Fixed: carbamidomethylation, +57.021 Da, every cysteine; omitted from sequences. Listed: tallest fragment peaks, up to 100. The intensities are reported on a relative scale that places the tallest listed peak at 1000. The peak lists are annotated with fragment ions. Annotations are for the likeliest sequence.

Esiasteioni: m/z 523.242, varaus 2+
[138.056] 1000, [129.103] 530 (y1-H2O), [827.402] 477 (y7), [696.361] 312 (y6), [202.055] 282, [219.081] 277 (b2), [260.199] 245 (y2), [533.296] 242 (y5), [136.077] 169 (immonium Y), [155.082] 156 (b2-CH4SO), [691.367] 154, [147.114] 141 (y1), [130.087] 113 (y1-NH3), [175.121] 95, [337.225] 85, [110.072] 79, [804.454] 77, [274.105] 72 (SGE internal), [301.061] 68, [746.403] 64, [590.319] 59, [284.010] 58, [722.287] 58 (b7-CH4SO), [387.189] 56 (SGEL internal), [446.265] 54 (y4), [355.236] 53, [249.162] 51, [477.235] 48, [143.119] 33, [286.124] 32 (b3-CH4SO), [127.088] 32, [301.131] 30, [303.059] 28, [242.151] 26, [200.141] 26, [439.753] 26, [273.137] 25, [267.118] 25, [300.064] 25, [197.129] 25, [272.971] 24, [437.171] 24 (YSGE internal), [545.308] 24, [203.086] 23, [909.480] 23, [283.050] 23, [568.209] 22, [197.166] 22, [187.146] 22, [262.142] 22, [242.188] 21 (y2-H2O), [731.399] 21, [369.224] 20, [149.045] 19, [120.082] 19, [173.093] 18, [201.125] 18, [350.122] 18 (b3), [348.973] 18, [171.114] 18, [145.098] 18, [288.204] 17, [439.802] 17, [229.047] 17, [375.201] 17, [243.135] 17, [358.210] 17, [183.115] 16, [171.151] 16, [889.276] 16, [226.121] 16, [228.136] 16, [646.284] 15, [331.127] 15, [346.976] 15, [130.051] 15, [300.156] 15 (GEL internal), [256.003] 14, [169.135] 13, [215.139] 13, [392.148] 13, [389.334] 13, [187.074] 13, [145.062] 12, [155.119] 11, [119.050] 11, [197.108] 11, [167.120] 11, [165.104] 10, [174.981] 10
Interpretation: AM[Oxidation]MYSGELK
Match confidence: highly likely
Not ruled out: none
Modified residues: oxidation on M2
Backbone bonds with an ion: 6 of 8
Protein match: Inosine-5'-monophosphate dehydrogenase 2 (IMPDH2, P12268)
Protein positions: 481-489
Species: Homo sapiens
Measured neutral mass: 1044.469 Da
Order not shown by the fragments: A1-M2, G6-E7

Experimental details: Sample organism: Homo sapiens. Peptides were generated by digestion with trypsin. Tandem mass spectra were obtained by HCD.